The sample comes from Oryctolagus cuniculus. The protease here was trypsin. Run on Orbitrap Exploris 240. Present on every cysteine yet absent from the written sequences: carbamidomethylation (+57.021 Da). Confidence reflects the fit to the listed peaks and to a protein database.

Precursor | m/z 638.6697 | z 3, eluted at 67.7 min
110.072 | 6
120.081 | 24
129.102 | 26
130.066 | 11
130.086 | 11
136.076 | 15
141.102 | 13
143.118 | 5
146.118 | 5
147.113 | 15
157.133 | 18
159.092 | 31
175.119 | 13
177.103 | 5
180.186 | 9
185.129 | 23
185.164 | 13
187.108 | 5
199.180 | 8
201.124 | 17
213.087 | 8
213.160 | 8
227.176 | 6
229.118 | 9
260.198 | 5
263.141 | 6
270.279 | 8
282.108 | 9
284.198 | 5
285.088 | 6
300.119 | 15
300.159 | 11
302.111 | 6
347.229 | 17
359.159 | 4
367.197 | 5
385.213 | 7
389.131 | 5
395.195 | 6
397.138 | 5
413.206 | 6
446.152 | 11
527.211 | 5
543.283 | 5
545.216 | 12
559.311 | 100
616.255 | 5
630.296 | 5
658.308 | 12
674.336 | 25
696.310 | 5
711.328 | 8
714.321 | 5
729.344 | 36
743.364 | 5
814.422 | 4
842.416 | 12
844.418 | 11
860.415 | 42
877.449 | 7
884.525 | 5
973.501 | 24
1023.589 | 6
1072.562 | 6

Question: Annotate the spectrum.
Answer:
147.113  y1+ +K
260.198  y2+ +I
347.229  y3+ +S
559.311  y5+ +PD
674.336  y6+ +D
860.415  y7+ +W
973.501  y8+ +I
1072.562  y9+ +V
185.129  b2+ +IA
284.198  b3+ +V
543.283  b6+ +GSD
729.344  b8+ +AD
129.102  y1-H2O+
130.086  y1-NH3+
711.328  b8-H2O+
157.133  a2+
185.164  internal-LV-CO
201.124  internal-SI
213.087  internal-DP
213.160  internal-LV
229.118  internal-DL
282.108  internal-PDS-H2O
300.119  internal-PDS
359.159  internal-VGSD
389.131  internal-SDAD
413.206  internal-PDSI
159.092  immonium W

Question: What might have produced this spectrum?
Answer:
1) IAVGSDADLVIWDPDSIK (firm)

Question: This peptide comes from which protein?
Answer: Dihydropyrimidinase-related protein 2 (DPYSL2, G1U974), residues 401 to 418.

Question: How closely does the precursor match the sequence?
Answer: Calculation gives m/z 638.6667, hence an error of +4.7 ppm.